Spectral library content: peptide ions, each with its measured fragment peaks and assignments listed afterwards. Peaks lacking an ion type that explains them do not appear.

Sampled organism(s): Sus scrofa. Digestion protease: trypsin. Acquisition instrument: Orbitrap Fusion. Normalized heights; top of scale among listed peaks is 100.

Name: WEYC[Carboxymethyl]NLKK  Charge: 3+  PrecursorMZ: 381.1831
129.102 [100.0] <y1-H2O>
130.086 [34.4] <y1-NH3>
136.076 [54.9] <Imm-Y>
147.113 [41.8] <y1>
159.092 [75.3] <Imm-W>
275.208 [22.3] <y2>
388.292 [21.7] <y3>
389.149 [12.8] <int(C[Carboxymethyl]NL)>
469.226 [29.0] <y7-H2O^2>
502.337 [13.5] <y4>
663.352 [40.1] <y5>
Posterior probability: 99%

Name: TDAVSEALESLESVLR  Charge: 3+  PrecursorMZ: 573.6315
175.120 [31.8] <y1>
189.088 [43.2] <a2>
199.073 [12.1] <b2-H2O>
217.083 [52.8] <b2>
288.118 [24.3] <b3>
312.159 [54.7] <int(LES-H2O)>
330.168 [13.2] <int(LES)>
401.209 [22.4] <int(SEAL)>
474.310 [53.2] <y4>
603.353 [100.0] <y5>
674.296 [18.2] <b7>
716.437 [26.9] <y6>
803.469 [64.7] <y7>
932.513 [44.5] <y8>
Posterior probability: 99%

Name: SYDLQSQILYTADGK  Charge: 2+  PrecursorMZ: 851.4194
201.124 [15.2] <int(DL-CO)>
204.134 [17.3] <y2>
223.108 [66.3] <a2>
229.118 [9.2] <int(DL)>
251.103 [18.5] <b2>
279.098 [7.4] <int(YD)>
319.162 [17.6] <y3>
329.182 [6.1] <int(LQS)>
357.180 [8.1] <int(DLQ)>
366.130 [100.0] <b3>
390.199 [17.2] <y4>
451.217 [6.1] <a4>
479.215 [14.9] <b4>
491.247 [39.3] <y5>
607.273 [5.9] <b5>
654.311 [52.1] <y6>
694.312 [7.1] <b6>
767.395 [44.9] <y7>
880.474 [33.4] <y8>
935.452 [5.6] <b8>
991.510 [7.0] <y9-NH3>
1008.533 [14.5] <y9>
1077.560 [6.0] <y10-H2O>
1078.550 [7.5] <y10-NH3>
1095.569 [83.4] <y10>
1206.606 [19.9] <y11-NH3>
1223.627 [29.0] <y11>
1336.703 [7.0] <y12>
1337.708 [10.6] <y12 M+1>
1451.742 [14.6] <y13>
Posterior probability: 99%